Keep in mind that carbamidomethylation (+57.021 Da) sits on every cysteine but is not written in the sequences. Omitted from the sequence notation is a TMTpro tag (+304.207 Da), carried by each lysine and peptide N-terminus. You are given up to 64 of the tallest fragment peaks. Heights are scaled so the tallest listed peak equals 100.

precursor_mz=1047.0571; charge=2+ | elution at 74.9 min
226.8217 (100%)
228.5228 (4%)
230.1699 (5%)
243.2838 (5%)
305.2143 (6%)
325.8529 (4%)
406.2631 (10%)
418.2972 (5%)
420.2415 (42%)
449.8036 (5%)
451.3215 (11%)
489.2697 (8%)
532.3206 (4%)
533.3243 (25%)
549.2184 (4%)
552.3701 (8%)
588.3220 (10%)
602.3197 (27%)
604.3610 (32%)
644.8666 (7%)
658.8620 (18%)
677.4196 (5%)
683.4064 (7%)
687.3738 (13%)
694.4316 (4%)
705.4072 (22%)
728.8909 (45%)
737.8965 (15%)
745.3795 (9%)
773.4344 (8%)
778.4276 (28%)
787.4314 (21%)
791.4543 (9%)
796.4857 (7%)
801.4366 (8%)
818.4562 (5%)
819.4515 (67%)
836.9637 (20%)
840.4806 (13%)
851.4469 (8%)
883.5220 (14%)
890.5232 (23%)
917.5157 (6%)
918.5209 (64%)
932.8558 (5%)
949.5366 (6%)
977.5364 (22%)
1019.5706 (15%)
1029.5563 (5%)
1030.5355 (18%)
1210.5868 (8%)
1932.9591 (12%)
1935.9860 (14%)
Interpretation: TAATSDEMVSLMTK
How sure: probable
PTMs: only the fixed ones | Formula: C76[13C]14H155N17[15N]4O30S2 | Error: -2.1 ppm | Matched intensity: 9% | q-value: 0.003 | Precursor neutral mass: 2092.100 Da | Stretches of unproven order: A2-D6, E7-V9
Labelled peaks: 305.2143 = tag ion, 406.2631 = b1, 451.3215 = y1, 552.3701 = y2, 683.4064 = y3, 796.4857 = y4, 851.4469 = b6, 883.5220 = y5, 1210.5868 = b9

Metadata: Enzymatic digestion was performed using trypsin. Instrument for these spectra: Orbitrap Fusion Lumos.